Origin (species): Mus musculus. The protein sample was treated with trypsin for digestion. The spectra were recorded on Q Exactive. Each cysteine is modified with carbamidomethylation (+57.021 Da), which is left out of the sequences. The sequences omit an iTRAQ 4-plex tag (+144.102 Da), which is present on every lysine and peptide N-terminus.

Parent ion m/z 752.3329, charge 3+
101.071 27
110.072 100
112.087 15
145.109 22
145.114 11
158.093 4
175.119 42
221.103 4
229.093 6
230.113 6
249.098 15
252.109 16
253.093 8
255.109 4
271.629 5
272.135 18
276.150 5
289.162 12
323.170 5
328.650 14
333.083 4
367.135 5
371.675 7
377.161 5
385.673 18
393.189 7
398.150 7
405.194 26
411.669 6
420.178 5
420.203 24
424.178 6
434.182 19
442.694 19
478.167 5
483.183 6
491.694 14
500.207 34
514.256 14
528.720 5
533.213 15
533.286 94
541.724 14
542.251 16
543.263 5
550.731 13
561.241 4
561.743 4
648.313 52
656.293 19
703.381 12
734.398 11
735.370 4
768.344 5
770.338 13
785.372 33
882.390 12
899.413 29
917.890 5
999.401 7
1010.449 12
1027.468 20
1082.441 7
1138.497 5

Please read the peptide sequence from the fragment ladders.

The neutral mass of the precursor (m/z 752.3329, 3+) is 2253.977 Da.

The y series is read from the C-terminus and starts from water plus a proton (19.018):
y1 175.119: +156.101 = R
y2 289.162: +114.043 = N
y3 420.203: +131.041 = M
y4 533.286: +113.083 = L/I
y5 648.313: +115.027 = D
y6 785.372: +137.059 = H
y7 899.413: +114.041 = N
y8 1027.468: +128.055 = Q
From the final y ion to the full peptide (MH+): 1227.52 = a gap (residues unknown)

b ions in order from the N-terminus, measured from a proton (1.007):
b1 276.150: +275.143 = M with the terminal +144.10
b2 405.194: +129.044 = E
b3 542.251: +137.057 = H
b4 656.293: +114.042 = N
b5 770.338: +114.045 = N
b7 999.401: +229.063 = a gap that could be D + N

Between the cleavages of b 999.401 and y 1027.468, by the precursor mass: 229.12 = a gap that could be Q + T

From these steps alone: MEHNN<gap 229.063><gap 229.12>QNHDLMNR. L = Leu or Ile.

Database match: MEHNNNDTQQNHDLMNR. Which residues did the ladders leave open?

229.063 = ND (calculated 229.070)
229.12 = TQ (calculated 229.106)
Calculated mass 2253.973 Da; observed 2253.977 Da.

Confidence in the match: very strong
Matched peaks: 110.072 is Imm-H; 533.286 is y4; 648.313 is y5; 175.119 is y1; 500.207 is b7++; 785.372 is y6; 899.413 is y7; 101.071 is Imm-Q; 405.194 is b2; 420.203 is y3; 145.109 is whole tag; 1027.468 is y8; 442.694 is b6++; 656.293 is b4; 434.182 is b6-NH3++; 272.135 is y2-NH3; 385.673 is b5++; 542.251 is b3; 252.109 is internal HN; 112.087 is Imm-R-NH3; 491.694 is b7-NH3++; 541.724 is b8-H2O++; 514.256 is a3; 328.650 is b4++; 770.338 is b5; 550.731 is b8++; 882.390 is y7-NH3; 1010.449 is y8-NH3; 289.162 is y2; 253.093 is internal HD; 393.189 is y6++; 999.401 is b7; 1082.441 is b8-H2O; 229.093 is internal NN; 230.113 is internal TQ; 1138.497 is y9-NH3; 276.150 is b1; 768.344 is y6-NH3; 367.135 is internal NHD; 271.629 is b3++; 377.161 is b5-NH3++; 158.093 is y1-NH3